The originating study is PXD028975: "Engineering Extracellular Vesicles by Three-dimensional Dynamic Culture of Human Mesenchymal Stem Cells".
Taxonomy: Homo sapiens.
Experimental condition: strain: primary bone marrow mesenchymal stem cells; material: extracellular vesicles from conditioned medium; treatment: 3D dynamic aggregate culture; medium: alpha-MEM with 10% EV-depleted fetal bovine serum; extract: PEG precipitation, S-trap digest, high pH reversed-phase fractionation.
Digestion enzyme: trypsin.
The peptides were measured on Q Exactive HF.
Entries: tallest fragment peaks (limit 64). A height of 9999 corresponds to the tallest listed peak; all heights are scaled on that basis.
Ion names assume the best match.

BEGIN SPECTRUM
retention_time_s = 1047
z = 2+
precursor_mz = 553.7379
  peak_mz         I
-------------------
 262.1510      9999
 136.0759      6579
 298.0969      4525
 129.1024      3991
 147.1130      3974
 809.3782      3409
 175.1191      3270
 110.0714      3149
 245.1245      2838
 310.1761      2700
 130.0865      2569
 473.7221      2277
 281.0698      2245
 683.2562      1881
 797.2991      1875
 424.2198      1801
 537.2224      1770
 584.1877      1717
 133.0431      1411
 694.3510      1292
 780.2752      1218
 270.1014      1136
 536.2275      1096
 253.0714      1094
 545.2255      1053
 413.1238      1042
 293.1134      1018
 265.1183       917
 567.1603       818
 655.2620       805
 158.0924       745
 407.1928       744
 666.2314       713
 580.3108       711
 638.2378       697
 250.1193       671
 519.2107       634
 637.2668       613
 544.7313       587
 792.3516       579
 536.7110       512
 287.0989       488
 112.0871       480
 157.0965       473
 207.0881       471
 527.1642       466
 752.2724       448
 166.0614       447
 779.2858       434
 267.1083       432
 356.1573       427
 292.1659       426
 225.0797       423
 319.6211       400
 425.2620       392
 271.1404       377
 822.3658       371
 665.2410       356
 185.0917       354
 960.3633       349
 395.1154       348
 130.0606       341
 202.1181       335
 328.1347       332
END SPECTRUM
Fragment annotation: {"110.0714": "immonium H", "129.1024": "y1-18", "130.0865": "y1-17", "133.0431": "a1", "136.0759": "immonium Y", "147.1130": "y1", "157.0965": "internal-GV", "270.1014": "a2", "271.1404": "internal-NGV", "287.0989": "internal-DNG", "292.1659": "y2-18", "298.0969": "b2", "310.1761": "y2", "395.1154": "b3-18", "407.1928": "y3-17", "413.1238": "b3", "424.2198": "y3", "473.7221": "y8^2", "527.1642": "b4", "544.7313": "prec-18^2", "545.2255": "prec-17^2", "567.1603": "b5-17", "580.3108": "y5", "584.1877": "b5", "655.2620": "a6", "665.2410": "b6-18", "666.2314": "b6-17", "683.2562": "b6", "694.3510": "y6", "779.2858": "b7-18", "780.2752": "b7-17", "792.3516": "y7-17", "797.2991": "b7", "809.3782": "y7", "960.3633": "b8"}
Candidates:
  C[Carbamidomethyl]HDNGVNYK (confidence 0.99)
Modifications: carbamidomethylation on C1
Theoretical neutral mass: 1105.4611 Da
Precursor error: +0.1 ppm
Intensity explained: 62%
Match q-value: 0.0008
Peptide ends: one end was not made by the enzyme